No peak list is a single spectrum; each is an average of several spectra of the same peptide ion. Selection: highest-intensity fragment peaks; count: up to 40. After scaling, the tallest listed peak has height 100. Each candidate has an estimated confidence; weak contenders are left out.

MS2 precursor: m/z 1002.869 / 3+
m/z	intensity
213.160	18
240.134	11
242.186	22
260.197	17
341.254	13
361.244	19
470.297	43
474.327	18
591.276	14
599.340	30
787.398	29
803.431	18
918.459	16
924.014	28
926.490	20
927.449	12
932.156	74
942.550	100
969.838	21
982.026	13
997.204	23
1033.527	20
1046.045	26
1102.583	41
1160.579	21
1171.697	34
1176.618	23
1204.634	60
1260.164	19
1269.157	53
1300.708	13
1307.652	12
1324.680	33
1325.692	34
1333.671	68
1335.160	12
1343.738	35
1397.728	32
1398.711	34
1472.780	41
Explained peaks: 213.160 (b2), 242.186 (y2-18), 260.197 (y2), 341.254 (b3), 361.244 (y3), 470.297 (b4), 474.327 (y4), 599.340 (b5), 803.431 (b7), 918.459 (b16^2), 924.014 (y16^2), 932.156 (y24^3), 942.550 (y8), 969.838 (y25^3), 997.204 (parent-17^3), 1046.045 (y18^2), 1102.583 (y19^2), 1160.579 (b10), 1171.697 (y10), 1204.634 (y21^2), 1260.164 (y22-18^2), 1269.157 (y22^2), 1307.652 (b11), 1324.680 (y23-18^2), 1333.671 (y23^2), 1343.738 (y12), 1397.728 (y24^2), 1472.780 (y13)
Peptide call: VLKEEGFIEDFKVEGDTKPELELTLK
Certainty: 99%
Chemical formula: C137H220N30O45
Calculated mass: 3005.5849 Da
Explained intensity: 80%
Bonds covered: 16 of 25
Order not fixed by the main ion series: G6-F7, E9-D10, K12-V13, G15-D16, T17-K18, P19-E22, L25-K26

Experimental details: This sample is of Escherichia coli origin. Method used for fragmentation: HCD.